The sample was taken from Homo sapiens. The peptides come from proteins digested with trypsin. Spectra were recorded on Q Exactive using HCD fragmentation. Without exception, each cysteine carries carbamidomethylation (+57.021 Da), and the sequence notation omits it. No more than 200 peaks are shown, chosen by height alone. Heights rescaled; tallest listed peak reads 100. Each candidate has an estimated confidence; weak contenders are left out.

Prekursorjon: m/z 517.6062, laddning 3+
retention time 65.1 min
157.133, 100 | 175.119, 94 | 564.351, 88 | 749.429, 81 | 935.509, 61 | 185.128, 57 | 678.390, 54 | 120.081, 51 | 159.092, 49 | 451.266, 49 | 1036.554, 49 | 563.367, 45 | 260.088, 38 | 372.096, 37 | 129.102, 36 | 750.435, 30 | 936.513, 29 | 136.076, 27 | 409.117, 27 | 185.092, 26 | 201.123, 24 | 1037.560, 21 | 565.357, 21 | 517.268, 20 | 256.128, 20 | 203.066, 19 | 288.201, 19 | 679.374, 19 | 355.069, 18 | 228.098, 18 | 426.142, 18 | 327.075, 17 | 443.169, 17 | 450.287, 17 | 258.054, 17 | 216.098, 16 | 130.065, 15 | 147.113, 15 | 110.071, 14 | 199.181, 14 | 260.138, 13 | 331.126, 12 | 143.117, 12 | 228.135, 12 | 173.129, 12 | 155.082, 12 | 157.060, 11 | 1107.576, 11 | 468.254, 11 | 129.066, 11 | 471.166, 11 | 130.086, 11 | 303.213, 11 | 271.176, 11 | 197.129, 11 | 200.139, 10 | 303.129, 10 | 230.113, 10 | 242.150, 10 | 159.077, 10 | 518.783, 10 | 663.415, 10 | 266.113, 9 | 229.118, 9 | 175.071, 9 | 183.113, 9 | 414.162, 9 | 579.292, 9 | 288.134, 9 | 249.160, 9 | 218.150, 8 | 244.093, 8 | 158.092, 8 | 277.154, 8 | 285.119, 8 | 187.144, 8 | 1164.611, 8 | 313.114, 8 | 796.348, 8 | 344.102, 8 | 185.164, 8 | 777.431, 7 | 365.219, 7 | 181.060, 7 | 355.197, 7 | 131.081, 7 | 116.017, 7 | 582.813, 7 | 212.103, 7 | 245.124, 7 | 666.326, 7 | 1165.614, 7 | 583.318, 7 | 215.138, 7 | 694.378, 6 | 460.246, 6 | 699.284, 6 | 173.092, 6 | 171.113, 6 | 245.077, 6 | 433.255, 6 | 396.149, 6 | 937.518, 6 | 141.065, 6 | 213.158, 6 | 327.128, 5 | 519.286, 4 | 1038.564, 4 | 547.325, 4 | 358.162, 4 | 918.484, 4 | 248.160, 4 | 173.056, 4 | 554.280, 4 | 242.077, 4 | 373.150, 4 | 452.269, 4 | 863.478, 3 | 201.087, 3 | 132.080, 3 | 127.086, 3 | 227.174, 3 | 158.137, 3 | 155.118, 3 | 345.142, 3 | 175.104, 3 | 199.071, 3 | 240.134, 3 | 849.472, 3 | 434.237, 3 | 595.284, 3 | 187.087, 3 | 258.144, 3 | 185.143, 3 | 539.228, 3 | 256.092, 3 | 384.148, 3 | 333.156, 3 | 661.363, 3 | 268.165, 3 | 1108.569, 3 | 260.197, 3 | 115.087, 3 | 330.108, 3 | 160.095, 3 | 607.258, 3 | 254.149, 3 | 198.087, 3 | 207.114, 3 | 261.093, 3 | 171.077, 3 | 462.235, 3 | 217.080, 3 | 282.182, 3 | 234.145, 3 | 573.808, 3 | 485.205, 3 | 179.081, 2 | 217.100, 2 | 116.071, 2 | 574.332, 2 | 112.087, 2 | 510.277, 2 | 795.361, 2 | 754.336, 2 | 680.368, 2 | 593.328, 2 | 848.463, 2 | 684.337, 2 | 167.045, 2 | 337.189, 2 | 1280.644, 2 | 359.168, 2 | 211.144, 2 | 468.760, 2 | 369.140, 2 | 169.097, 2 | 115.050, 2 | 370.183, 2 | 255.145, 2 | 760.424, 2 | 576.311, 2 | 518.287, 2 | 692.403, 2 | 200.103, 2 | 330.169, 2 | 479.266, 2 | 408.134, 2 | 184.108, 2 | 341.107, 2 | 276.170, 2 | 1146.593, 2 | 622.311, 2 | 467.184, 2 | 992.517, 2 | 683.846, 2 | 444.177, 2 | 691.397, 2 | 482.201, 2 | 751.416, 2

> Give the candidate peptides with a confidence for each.
LASDGATWADIFKR
Certainty: very high, 99%

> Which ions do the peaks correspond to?
112.09 -> R-NH3 immonium, 120.08 -> F immonium, 157.13 -> a2, 158.09 -> y1-NH3, 158.14 -> a2 13C, 159.09 -> W immonium, 160.10 -> W immonium 13C, 175.12 -> y1, 185.13 -> b2, 212.10 -> GAT-H2O internal, 230.11 -> GAT internal, 242.08 -> SDG-H2O internal, 244.09 -> DGA internal, 254.15 -> b3-H2O, 260.09 -> SDG internal, 261.09 -> SDG internal 13C, 282.18 -> y4++, 303.21 -> y2, 331.13 -> ASDG internal, 345.14 -> DGAT internal, 359.17 -> ATW internal, 373.15 -> WAD internal, 433.26 -> y3-NH3, 450.29 -> y3, 468.25 -> y7++, 468.76 -> y7++ 13C, 563.37 -> y4, 573.81 -> y10-H2O++, 582.81 -> y10++, 583.32 -> y10++ 13C, 661.36 -> y5-NH3, 678.39 -> y5, 683.85 -> y12++, 749.43 -> y6, 750.44 -> y6 13C, 918.48 -> y7-NH3, 935.51 -> y7, 936.51 -> y7 13C, 937.52 -> y7 13C2, 1036.55 -> y8, 1037.56 -> y8 13C, 1038.56 -> y8 13C2, 1107.58 -> y9, 1146.59 -> y10-H2O, 1164.61 -> y10, 1165.61 -> y10 13C

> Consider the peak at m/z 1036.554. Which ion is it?
That's y8 at m/z 1036.554, in other words the last 8 residues (TWADIFKR), charge 1+.